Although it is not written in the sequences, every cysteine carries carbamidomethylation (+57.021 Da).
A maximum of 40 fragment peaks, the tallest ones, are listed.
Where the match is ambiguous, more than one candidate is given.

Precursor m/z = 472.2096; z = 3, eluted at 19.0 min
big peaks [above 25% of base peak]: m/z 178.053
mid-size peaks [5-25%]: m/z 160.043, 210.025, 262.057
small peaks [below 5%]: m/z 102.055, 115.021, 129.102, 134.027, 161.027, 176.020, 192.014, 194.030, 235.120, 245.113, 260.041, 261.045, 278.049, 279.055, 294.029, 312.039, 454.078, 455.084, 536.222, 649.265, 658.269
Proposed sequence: VPHFSDEDKDPE
Estimated probability: 60%
Other contenders: none
Neutral mass: 1413.607 Da
Annotated peaks:
245.113 y2
658.269 y11(2+)
102.055 imm(E)
649.265 y11-H2O(2+)

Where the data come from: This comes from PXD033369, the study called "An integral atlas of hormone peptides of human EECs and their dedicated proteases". Species of origin: Homo sapiens. The sample: genotype: CPE knockout. Digestion was done with trypsin. Instrument used: Orbitrap Exploris 480.